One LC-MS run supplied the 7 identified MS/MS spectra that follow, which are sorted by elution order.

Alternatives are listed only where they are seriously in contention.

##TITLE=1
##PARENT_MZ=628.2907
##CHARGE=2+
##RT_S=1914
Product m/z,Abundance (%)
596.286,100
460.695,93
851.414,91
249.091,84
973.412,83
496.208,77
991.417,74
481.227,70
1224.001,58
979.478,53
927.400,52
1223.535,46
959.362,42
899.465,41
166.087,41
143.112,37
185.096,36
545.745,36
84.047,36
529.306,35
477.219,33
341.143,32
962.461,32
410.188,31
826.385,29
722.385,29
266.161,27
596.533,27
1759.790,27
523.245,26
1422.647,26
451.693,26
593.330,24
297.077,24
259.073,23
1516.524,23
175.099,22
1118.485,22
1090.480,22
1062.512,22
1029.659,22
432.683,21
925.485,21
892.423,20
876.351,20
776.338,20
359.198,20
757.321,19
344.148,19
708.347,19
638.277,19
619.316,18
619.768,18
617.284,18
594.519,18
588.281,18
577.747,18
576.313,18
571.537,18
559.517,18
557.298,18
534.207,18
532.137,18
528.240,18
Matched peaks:
166.087 → y1+
593.330 → y5+
722.385 → y6+
851.414 → y7+
979.478 → y8+
460.695 → b7++
991.417 → b8+
496.208 → b8++
1090.480 → b9+
545.745 → b9++
576.313 → y5-NH3+
962.461 → y8-NH3+
259.073 → b2-H2O+
341.143 → b3-CH4SO+
451.693 → b7-H2O++
973.412 → b8-H2O+
249.091 → a2+
596.286 → parent-CH4SO++
619.768 → parent-NH3++
Proposed sequence: M[+15.9949]EQEERTAVF
Confidence: confident, 99%

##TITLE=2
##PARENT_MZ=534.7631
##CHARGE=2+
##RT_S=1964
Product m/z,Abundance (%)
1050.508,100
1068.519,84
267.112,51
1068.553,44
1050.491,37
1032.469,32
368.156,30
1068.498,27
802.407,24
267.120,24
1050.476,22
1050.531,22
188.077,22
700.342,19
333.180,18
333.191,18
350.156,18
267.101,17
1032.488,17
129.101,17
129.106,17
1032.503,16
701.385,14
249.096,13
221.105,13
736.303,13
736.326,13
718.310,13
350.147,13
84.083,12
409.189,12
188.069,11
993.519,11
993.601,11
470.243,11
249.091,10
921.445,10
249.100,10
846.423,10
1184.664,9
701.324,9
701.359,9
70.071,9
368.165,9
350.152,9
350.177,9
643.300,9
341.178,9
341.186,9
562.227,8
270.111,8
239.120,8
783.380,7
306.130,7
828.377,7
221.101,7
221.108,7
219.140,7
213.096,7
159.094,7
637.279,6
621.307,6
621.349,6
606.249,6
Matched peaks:
333.191 → y2+
701.359 → y6+
802.407 → y7+
470.243 → y8++
267.112 → b2+
368.156 → b3+
736.326 → b7+
921.445 → y8-H2O+
249.100 → b2-H2O+
350.147 → b3-H2O+
562.227 → b5-H2O+
718.310 → b7-H2O+
159.094 → W immonium
Proposed sequence: EHTPDGVKW
Confidence: confident, 99%

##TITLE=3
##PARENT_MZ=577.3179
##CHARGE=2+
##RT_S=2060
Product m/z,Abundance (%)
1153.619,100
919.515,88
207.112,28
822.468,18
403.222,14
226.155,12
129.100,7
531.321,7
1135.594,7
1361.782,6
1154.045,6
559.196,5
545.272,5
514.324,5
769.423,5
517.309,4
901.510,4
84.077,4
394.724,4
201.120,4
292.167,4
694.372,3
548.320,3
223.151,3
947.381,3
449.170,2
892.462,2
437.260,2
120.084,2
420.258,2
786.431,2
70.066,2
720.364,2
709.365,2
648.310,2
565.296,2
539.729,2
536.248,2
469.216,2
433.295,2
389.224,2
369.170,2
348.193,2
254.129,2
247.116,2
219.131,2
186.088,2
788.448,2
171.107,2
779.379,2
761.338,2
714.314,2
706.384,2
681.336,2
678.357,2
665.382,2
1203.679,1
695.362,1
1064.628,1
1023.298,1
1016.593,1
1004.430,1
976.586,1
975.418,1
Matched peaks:
219.131 → y2+
403.222 → y4+
531.321 → y5+
694.372 → y6+
822.468 → y7+
919.515 → y8+
201.120 → y2-H2O+
901.510 → y8-H2O+
207.112 → a2+
1153.619 → parent+
226.155 → internal-PK
420.258 → internal-KYK
517.309 → internal-PKYK
70.066 → P immonium
Proposed sequence: SFPKYKPSSL
Confidence: confident, 99%

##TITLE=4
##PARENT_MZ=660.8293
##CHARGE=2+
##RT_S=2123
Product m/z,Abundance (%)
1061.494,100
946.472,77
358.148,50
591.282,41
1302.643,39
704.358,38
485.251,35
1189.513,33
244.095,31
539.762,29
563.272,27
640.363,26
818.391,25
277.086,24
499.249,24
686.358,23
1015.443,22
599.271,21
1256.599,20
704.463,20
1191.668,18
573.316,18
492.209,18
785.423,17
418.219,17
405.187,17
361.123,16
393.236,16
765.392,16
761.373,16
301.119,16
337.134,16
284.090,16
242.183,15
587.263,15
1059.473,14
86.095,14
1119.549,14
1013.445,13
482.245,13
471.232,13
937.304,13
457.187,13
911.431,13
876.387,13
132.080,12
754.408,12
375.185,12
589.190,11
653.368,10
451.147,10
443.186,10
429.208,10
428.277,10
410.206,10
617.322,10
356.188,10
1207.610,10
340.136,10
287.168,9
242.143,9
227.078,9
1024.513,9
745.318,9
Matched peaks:
375.185 → y3+
277.086 → b2+
405.187 → b3+
492.209 → b4+
591.282 → b5+
704.358 → b6+
761.373 → b7+
946.472 → b9+
1061.494 → b10+
599.271 → y6-H2O+
640.363 → b6-CH4SO+
686.358 → b6-H2O+
754.408 → b8-CH4SO+
86.095 → L/I immonium
Proposed sequence: M[+15.9949]EKSVLGGQDQL
Confidence: confident, 99%

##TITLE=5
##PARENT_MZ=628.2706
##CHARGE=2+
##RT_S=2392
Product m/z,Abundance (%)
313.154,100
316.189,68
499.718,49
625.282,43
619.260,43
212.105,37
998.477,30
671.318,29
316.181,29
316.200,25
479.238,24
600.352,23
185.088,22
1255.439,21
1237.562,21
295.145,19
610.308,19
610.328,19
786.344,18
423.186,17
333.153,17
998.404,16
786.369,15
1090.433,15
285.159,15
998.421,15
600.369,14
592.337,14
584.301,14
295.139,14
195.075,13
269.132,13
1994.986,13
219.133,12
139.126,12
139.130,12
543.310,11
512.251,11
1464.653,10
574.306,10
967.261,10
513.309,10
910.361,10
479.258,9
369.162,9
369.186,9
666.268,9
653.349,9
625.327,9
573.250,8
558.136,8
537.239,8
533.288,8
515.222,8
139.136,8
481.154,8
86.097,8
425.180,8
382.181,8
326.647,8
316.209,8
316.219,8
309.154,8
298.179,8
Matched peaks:
671.318 → y5+
786.344 → y6+
998.421 → y8+
499.718 → y8++
1090.433 → b9+
910.361 → b8-NH3+
619.260 → parent-H2O++
Proposed sequence: QEPDDARDYF
Confidence: probable, 90%

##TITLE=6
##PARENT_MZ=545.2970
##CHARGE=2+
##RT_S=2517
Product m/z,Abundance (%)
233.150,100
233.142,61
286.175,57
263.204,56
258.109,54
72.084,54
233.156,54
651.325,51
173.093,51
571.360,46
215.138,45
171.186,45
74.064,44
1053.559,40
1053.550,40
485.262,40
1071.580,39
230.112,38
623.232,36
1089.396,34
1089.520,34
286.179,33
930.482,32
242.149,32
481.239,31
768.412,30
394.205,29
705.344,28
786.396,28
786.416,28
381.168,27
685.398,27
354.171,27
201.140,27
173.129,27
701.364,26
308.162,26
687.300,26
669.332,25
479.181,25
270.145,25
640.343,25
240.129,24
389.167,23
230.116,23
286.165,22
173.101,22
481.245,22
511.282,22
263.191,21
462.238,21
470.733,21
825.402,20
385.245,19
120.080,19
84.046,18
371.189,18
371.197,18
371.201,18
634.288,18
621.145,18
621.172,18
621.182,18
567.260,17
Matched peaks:
233.150 → y2+
258.109 → b2+
371.189 → b3+
786.396 → b7+
215.138 → y2-H2O+
286.175 → y3-H2O+
385.245 → y4-H2O+
354.171 → b3-NH3+
481.239 → b4-H2O+
669.332 → b6-H2O+
230.112 → a2+
Proposed sequence: QEIQTSVATL
Confidence: probable, 90%

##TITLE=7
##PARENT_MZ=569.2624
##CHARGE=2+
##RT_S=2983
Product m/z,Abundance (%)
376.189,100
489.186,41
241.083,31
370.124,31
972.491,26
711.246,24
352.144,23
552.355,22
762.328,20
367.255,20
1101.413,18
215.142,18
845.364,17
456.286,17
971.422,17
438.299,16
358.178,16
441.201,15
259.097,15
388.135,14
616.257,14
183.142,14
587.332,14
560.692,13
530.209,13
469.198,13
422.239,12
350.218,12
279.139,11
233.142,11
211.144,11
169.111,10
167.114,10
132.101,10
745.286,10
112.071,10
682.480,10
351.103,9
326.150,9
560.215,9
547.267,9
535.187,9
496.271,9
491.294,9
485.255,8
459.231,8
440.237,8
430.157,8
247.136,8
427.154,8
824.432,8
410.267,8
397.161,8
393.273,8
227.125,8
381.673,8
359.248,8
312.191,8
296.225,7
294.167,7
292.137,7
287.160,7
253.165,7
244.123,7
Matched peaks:
132.101 → y1+
279.139 → y2+
376.189 → y3+
259.097 → b2+
388.135 → b3+
762.328 → b6+
312.191 → y3-CH4SO+
358.178 → y3-H2O+
241.083 → b2-H2O+
370.124 → b3-H2O+
469.198 → b4-H2O+
616.257 → b5-H2O+
Proposed sequence: EEEVFQPM[+15.9949]L
Confidence: confident, 99%

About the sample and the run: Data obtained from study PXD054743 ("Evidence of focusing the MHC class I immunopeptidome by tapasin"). This one is from Homo sapiens. No protease was added before measurement. Spectra were acquired on TripleTOF 5600.